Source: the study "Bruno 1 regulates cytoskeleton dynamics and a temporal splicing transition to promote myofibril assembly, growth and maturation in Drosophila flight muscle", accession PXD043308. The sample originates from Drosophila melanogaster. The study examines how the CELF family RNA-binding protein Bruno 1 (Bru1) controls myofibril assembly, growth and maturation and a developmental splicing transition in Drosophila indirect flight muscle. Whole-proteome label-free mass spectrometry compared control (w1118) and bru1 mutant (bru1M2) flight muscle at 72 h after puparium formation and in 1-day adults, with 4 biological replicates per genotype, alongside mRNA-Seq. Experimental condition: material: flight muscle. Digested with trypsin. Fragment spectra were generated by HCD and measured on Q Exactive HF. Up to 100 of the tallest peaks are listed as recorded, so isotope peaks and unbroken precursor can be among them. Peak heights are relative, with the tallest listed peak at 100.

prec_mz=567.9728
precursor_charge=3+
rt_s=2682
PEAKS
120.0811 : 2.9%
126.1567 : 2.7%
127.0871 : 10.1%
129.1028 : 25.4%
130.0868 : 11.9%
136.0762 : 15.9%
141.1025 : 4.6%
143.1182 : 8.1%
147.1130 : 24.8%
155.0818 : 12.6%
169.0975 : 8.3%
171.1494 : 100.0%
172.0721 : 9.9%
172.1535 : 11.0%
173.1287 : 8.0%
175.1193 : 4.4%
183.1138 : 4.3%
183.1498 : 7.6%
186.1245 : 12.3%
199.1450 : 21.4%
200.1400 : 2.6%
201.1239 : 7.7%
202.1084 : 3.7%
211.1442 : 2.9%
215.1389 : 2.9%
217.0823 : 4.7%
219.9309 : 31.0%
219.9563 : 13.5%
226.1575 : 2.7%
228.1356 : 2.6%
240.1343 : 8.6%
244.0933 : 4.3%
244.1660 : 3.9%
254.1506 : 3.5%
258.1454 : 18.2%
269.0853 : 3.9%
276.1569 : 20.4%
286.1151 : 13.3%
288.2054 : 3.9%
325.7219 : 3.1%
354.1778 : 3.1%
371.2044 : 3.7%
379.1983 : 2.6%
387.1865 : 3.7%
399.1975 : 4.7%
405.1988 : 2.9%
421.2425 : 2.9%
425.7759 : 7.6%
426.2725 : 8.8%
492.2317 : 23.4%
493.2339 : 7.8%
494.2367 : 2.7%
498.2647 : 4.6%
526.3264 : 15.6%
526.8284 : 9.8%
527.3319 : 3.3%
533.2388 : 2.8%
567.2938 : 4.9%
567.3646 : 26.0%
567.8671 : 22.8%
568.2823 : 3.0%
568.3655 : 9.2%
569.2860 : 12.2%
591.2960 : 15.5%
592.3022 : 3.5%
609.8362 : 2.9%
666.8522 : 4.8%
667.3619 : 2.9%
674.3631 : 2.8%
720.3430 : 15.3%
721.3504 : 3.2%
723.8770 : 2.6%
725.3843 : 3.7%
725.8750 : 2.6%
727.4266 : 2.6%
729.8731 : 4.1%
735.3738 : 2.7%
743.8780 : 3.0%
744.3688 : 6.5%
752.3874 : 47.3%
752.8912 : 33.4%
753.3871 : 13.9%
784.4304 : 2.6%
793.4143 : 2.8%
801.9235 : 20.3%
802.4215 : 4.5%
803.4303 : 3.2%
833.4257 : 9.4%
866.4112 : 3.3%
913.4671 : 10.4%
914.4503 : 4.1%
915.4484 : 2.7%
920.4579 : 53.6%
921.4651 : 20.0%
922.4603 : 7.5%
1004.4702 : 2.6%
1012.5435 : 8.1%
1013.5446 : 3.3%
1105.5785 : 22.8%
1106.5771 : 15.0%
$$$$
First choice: VVGNNLK[+57.0215]SLEVSEEK - 90%
PTMs: carbamidomethylation on K7
Molecular formula: C72H124N20O27
Calculated monoisotopic mass: 1700.8945 Da
Share of listed intensity explained: 62%
Cleavages seen: 14 of 14
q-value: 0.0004
Neutral mass: 1700.897 Da
Order not shown by the fragments: none
Interpreted peaks: 171.1494 = a2; 920.4579 = y8; 752.3874 = y13++; 752.8912 = y13++ isotope; 129.1028 = y1-H2O; 147.1130 = y1; 492.2317 = y4; 1105.5785 = y9; 199.1450 = b2; 276.1569 = y2; 801.9235 = y14++; 921.4651 = y8 isotope; 258.1454 = y2-H2O; 591.2960 = y5; 720.3430 = y6; 1106.5771 = y9 isotope; 753.3871 = y13++ 2nd isotope; 286.1151 = internal-GNN; 130.0868 = y1-NH3; 172.1535 = a2 isotope; 172.0721 = internal-GN; 833.4257 = y7; 173.1287 = internal-SL-CO; 493.2339 = y4 isotope; 201.1239 = internal-SL; 922.4603 = y8 2nd isotope; 666.8522 = y11++; 399.1975 = internal-GNNL; 217.0823 = internal-SE; 802.4215 = y14++ isotope; 183.1138 = internal-SL-H2O; 387.1865 = y3-H2O; 592.3022 = y5 isotope; 721.3504 = y6 isotope; 743.8780 = y13-NH3++; 609.8362 = y10++; 405.1988 = y3; 793.4143 = y14-NH3++; 494.2367 = y4 2nd isotope; 723.8770 = y12++; 228.1356 = internal-NL; 200.1400 = internal-NL-CO